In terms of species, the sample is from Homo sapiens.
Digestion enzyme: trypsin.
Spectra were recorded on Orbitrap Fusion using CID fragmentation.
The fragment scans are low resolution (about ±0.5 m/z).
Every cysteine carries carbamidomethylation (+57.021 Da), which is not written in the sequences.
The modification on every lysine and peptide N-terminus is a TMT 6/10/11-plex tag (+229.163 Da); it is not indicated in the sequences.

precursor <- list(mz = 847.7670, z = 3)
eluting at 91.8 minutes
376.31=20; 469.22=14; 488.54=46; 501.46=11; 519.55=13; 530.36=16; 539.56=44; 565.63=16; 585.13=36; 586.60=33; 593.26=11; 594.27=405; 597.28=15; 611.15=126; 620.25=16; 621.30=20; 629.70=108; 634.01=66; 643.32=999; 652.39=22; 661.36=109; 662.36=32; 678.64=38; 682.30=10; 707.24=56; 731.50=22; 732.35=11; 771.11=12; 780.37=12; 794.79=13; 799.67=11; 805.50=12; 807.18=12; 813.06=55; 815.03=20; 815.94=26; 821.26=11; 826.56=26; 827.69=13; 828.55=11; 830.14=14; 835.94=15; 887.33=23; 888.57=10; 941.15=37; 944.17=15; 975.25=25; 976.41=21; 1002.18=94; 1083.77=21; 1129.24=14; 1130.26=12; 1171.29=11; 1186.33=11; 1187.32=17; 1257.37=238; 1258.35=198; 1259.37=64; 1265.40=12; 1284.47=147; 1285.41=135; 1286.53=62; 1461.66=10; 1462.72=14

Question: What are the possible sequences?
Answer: ATQMPEGGQGAPPM[Oxidation]YQLYK 0.99

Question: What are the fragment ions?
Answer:
b10++ or y7++ 594.27
b11++ 629.70
b4-H2O+ or y8++ 643.32
y3+ 652.39
b4+ 661.36
b4+ 13C 662.36
y9++ 678.64
y10++ 707.24
b6+ 887.33
y15++ 941.15
b17++ 1002.18
b18++ 1083.77
b11+ 1257.37
b11+ 13C 1258.35
y8+ 1284.47
y8+ 13C 1285.41

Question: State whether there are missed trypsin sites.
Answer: No, none.

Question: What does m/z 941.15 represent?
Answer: You are looking at y15++ at m/z 941.15, which corresponds to the last 15 residues (PEGGQGAPPMYQLYK), charge 2+.

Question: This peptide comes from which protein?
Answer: DNA-dependent protein kinase catalytic subunit (PRKDC, P78527), residues 945 to 963.

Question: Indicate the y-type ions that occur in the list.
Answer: y3, y8, y9, y10 and y15.